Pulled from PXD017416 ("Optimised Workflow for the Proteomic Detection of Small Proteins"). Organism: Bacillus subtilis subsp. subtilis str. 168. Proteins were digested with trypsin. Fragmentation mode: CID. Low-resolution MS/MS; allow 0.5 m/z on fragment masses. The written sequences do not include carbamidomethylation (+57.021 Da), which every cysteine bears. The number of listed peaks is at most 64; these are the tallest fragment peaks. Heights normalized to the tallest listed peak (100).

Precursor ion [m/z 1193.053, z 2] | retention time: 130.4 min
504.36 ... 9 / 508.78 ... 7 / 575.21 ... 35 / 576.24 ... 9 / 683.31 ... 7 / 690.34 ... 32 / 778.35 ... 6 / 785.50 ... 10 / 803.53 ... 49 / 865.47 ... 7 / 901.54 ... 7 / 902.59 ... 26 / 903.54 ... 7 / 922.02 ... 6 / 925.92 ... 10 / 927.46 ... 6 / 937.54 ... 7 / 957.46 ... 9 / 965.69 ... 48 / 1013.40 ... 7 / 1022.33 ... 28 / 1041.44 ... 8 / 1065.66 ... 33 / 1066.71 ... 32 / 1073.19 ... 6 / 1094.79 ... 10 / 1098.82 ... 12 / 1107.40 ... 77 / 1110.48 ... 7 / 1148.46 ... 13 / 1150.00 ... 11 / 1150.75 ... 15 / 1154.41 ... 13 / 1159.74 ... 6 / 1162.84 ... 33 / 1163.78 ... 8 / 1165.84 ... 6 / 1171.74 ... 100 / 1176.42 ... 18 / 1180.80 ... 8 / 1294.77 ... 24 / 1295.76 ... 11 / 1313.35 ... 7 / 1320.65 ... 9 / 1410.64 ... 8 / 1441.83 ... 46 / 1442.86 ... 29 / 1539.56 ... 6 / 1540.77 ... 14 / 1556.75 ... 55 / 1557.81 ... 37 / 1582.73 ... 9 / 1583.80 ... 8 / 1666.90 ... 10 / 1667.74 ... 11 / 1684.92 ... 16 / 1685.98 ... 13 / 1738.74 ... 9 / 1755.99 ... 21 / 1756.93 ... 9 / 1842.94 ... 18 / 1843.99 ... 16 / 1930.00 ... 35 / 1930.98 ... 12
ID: [+43.0058]-EGIISSAQDFNDYVIDAGYHK
Assignment confidence: 75%
Fragment matches: 504.36 (y4), 575.21 (y5), 576.24 (y5 isotope), 683.31 (b7-H2O), 690.34 (y6), 785.50 (y7-H2O), 803.53 (y7), 902.59 (y8), 903.54 (y8 isotope), 922.02 (y16²⁺), 927.46 (b9-NH3), 965.69 (y17²⁺), 1022.33 (y18²⁺), 1065.66 (y9), 1107.40 (y20²⁺), 1180.80 (y10), 1294.77 (y11), 1295.76 (y11 isotope), 1320.65 (b12), 1441.83 (y12), 1442.86 (y12 isotope), 1556.75 (y13), 1557.81 (y13 isotope), 1582.73 (b14), 1583.80 (b14 isotope), 1666.90 (y14-H2O), 1684.92 (y14), 1685.98 (y14 isotope), 1755.99 (y15), 1756.93 (y15 isotope), 1842.94 (y16), 1843.99 (y16 isotope), 1930.00 (y17), 1930.98 (y17 isotope)